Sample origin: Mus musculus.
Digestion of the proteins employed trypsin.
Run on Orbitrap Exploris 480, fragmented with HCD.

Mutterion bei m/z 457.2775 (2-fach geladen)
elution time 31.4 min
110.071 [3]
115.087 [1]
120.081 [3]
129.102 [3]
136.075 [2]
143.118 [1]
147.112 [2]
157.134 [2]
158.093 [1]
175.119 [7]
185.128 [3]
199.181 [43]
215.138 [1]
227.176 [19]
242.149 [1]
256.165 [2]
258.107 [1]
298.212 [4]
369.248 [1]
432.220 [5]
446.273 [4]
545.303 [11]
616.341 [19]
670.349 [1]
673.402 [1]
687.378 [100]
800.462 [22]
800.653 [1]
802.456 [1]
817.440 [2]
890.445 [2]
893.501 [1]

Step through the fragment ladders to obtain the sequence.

The uncharged mass of the precursor at m/z 457.2775 (2+) is 912.540 Da.

Series: y; read from: C-terminus; start: water plus a proton (19.018):
y1 175.119: +156.101 = R
y3 432.220: +257.101 = possibly A + W, or C(+57.02) + P, or E + Q (order not shown)
y4 545.303: +113.083 = L/I
y5 616.341: +71.038 = A
y6 687.378: +71.037 = A
y7 800.462: +113.084 = L/I
The whole peptide (MH+) lies 113.09 above the last y ion, matching L/I

b series, read from the N-terminus, starting from a proton (1.007):
b2 227.176: +226.169 = possibly L/I + L/I
b3 298.212: +71.036 = A
b4 369.248: +71.036 = A

From these steps alone: LLAAL[257.101]R. I and L are not distinguished.

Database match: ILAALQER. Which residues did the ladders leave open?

257.101: QE, 257.101 by calculation
Total: 912.539 Da calculated, 912.540 Da from the precursor.

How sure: 99%
Assignments:
  687.378 y6
  199.181 a2
  800.462 y7
  616.341 y5
  227.176 b2
  545.303 y4
  175.119 y1
  432.220 y3
  298.212 b3
  185.128 internal LA
  157.134 internal LA-CO
  256.165 internal LAA
  670.349 y6-NH3
  369.248 b4
  242.149 internal LQ
  158.093 y1-NH3
  258.107 internal QE